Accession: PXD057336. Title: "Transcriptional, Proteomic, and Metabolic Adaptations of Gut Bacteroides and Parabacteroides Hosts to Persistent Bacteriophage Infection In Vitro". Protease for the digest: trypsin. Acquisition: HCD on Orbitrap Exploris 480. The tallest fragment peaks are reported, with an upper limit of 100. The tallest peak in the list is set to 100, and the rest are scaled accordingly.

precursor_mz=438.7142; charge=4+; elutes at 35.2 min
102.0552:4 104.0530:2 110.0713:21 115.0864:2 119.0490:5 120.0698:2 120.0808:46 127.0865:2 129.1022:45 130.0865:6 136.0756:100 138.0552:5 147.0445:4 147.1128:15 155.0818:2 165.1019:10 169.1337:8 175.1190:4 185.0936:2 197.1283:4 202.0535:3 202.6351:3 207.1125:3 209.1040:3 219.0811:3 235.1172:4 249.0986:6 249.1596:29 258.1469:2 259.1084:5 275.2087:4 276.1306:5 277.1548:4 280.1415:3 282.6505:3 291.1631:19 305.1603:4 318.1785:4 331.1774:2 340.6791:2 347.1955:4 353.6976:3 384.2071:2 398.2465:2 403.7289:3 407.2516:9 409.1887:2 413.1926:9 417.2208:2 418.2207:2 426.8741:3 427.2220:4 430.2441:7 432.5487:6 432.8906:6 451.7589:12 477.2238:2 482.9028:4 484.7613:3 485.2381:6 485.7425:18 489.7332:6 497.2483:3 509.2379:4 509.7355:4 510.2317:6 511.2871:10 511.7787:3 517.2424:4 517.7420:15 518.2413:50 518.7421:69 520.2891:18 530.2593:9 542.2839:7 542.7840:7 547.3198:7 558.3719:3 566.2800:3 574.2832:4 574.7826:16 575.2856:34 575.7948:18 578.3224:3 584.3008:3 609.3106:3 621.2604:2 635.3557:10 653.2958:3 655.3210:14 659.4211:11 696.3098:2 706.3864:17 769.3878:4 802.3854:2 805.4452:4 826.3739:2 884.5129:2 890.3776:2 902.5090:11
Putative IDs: {"YAAHPEDAKSYDTKR": "95%"}
Mods: none | Elemental formula: C76H114N22O26 | Matched intensity: 20% | Residues the ladder does not order: P5-E6, A8-K9, S10-D12, T13-K14
Interpreted peaks: 175.1190 -> y1 +R | 202.6351 -> y3++ +TK | 769.3878 -> y6 +SYD | 484.7613 -> y8++ +AK | 542.2839 -> y9++ +D | 655.3210 -> y11++ +PE | 482.9028 -> y12+++ +H | 530.2593 -> y14+++ +AA | 207.1125 -> a2 | 102.0552 -> immonium E | 110.0713 -> immonium H | 136.0756 -> immonium Y | 542.7840 -> y9++ M+1